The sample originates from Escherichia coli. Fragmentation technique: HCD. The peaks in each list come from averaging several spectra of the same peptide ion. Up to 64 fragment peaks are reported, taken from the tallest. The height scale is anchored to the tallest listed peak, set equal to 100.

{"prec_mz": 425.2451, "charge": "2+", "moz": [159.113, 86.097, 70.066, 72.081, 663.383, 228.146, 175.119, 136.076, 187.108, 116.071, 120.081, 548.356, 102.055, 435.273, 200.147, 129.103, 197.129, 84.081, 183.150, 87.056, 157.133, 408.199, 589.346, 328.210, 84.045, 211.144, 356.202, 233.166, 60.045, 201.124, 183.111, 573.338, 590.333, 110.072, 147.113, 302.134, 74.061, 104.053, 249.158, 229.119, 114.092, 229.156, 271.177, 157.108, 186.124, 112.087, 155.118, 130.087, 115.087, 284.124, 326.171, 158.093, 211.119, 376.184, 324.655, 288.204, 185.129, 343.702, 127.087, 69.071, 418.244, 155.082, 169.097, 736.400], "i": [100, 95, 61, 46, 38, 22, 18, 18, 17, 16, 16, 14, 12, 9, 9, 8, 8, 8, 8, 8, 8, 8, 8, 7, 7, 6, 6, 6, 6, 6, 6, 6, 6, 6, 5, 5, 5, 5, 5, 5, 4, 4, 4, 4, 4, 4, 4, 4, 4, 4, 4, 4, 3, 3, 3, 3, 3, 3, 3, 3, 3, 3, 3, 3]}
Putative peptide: SVDLFIR, 0.99
Molecular formula: C39H64N10O11
Share of listed intensity explained: 55%
Backbone bonds with an ion: 5 of 6
Residues whose order the peaks leave open: S1-V2
Annotated peaks: {"a2": 159.113, "L/I immonium": 86.097, "V immonium": 72.081, "y5": 663.383, "y1": 175.119, "b2": 187.108, "F immonium": 120.081, "y4": 548.356, "y3": 435.273, "a1": 60.045, "DL-28 internal": 201.124, "b3": 302.134, "DL internal": 229.119, "y2-17": 271.177, "y1-18": 157.108, "R-17 immonium": 112.087, "b3-18": 284.124, "y1-17": 158.093, "DLF internal": 376.184, "y2": 288.204, "y3-17": 418.244, "b2-18": 169.097}